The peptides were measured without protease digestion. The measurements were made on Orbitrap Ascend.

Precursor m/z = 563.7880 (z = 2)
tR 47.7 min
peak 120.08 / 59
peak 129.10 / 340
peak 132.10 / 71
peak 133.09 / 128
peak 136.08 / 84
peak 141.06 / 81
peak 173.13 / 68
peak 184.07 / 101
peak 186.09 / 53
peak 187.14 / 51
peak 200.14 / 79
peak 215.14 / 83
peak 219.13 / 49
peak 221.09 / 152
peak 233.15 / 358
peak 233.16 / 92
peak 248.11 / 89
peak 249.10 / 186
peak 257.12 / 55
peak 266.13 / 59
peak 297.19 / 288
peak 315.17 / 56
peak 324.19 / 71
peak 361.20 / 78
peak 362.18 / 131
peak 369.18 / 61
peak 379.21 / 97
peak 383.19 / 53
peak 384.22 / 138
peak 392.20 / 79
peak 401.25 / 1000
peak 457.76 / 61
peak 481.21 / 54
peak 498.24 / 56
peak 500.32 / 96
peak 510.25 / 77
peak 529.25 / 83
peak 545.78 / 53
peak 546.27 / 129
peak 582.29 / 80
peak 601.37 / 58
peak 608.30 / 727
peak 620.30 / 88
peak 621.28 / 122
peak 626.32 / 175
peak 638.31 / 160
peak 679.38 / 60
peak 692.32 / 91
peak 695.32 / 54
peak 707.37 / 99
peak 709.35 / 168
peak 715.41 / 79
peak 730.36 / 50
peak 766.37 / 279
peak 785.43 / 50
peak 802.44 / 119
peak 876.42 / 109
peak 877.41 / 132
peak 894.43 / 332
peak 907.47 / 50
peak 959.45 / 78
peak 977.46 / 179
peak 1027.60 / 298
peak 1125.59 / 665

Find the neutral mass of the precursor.
1125.561 Da, i.e. (m/z − 1.00728) × 2.

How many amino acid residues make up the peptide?
It has 10 residues.

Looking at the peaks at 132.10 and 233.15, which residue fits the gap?
Between the peaks lies a gap of 101.05, matching threonine (T), for which the residue mass is 101.05.

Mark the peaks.
132.10 y1
233.15 y2
266.13 b2
379.21 b3
510.25 b4
638.31 b5
709.35 b6
766.37 b7
894.43 b8
498.24 b9²⁺
215.14 y2-H2O
730.36 y7-H2O
248.11 b2-H2O
249.10 b2-NH3
361.20 b3-H2O
362.18 b3-NH3
620.30 b5-H2O
621.28 b5-NH3
692.32 b6-NH3
876.42 b8-H2O
877.41 b8-NH3
977.46 b9-H2O
257.12 int. QAG

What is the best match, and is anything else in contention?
{"QHIMQAGQTL": "near certain"}